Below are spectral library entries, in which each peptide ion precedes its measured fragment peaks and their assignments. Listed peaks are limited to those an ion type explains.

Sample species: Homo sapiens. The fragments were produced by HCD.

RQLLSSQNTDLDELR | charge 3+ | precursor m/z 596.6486
157.11 / 13% y1-H2O
175.12 / 94% y1
198.09 / 12% int SQ-H2O
201.12 / 19% int LS
214.16 / 31% int QL-CO
216.10 / 40% int SQ
242.15 / 14% int QL
285.17 / 15% b2
288.20 / 78% y2
370.26 / 20% a3
398.25 / 61% b3
399.24 / 18% y3-H2O
417.25 / 62% y3
483.34 / 29% a4
511.34 / 100% b4
532.27 / 64% y4
580.36 / 30% b5-H2O
598.37 / 47% b5
627.35 / 11% y5-H2O
628.34 / 12% y5-NH3
645.36 / 89% y5
657.41 / 12% a6
667.39 / 24% b6-H2O
685.40 / 36% b6
760.39 / 76% y6
813.46 / 43% b7
861.44 / 24% y7
927.50 / 16% b8
957.47 / 25% y8-H2O
958.46 / 31% y8-NH3
975.48 / 31% y8
Probability: 99%